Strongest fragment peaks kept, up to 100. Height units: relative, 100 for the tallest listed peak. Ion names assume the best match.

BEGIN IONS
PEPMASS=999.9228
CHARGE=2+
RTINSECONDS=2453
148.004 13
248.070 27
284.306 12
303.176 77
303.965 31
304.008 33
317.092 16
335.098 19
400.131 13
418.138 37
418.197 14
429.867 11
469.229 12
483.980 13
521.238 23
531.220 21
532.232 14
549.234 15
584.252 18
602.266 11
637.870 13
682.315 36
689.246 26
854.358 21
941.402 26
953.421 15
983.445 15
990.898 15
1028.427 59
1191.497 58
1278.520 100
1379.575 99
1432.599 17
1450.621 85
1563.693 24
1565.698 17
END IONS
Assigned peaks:
| m/z | ion |
|---|---|
| 303.176 | y2 +QR |
| 418.197 | y3 +D |
| 682.315 | y5 +YT |
| 854.358 | y7 +GD |
| 941.402 | y8 +S |
| 1028.427 | y9 +S |
| 1191.497 | y10 +Y |
| 1278.520 | y11 +S |
| 1379.575 | y12 +T |
| 1450.621 | y13 +A |
| 1563.693 | y14 +L |
| 248.070 | b2 +C[Carbamidomethyl]S |
| 335.098 | b3 +S |
| 549.234 | b5 +TL |
| 1432.599 | y13-18 |
| 317.092 | b3-18 |
| 418.138 | b4-18 |
| 531.220 | b5-18 |
| 602.266 | b6-18 |
| 953.421 | b9-18 |
| 521.238 | a5 |
| 990.898 | p-18^2 |
First choice: C[Carbamidomethyl]SSTLATSYSSGDYTDQR
Estimated probability: 99%
Alternatives: none
Mods: carbamidomethylation on C1; Elemental formula: C80H123N23O35S; Monoisotopic mass: 1997.8273 Da; Error: +1.9 ppm; Species: Bos taurus

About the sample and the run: Source organism: Bos taurus. Experimental condition: material: hypothalamic arcuate nucleus. The proteins were cleaved with trypsin. Measured on Q Exactive HF (HCD).